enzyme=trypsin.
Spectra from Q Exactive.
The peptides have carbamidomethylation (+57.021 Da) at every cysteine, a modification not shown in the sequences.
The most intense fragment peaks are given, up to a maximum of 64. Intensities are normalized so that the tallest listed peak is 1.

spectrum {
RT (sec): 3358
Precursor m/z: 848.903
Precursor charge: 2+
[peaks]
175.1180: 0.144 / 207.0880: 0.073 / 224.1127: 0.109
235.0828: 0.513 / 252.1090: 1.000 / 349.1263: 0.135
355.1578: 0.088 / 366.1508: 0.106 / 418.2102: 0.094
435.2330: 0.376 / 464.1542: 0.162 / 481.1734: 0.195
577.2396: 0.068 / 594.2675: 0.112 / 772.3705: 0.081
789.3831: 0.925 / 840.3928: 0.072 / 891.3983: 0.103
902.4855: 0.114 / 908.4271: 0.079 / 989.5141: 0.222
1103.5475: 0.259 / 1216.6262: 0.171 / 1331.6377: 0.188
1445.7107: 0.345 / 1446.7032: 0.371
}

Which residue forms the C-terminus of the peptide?
Arginine, i.e. R.

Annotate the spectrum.
y1 +R: 175.1180
y3 +PY: 435.2330
y6 +PQE: 789.3831
y7 +L: 902.4855
y8 +S: 989.5141
y9 +N: 1103.5475
y10 +L: 1216.6262
y11 +D: 1331.6377
y12 +N: 1445.7107
b2 +NH: 252.1090
b3 +N: 366.1508
b4 +D: 481.1734
b5 +L: 594.2675
b8 +NSL: 908.4271
y3-NH3: 418.2102
y6-NH3: 772.3705
b2-NH3: 235.0828
b3-NH3: 349.1263
b4-NH3: 464.1542
b5-NH3: 577.2396
b8-NH3: 891.3983
a2: 224.1127
precursor-NH3(2+): 840.3928
internal PQE: 355.1578
y12+i: 1446.7032

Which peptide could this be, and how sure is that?
1. NHNDLNSLPQEPYR (prob. 99%)

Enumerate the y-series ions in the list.
y1, y3, y6, y7, y8, y9, y10, y11 and y12.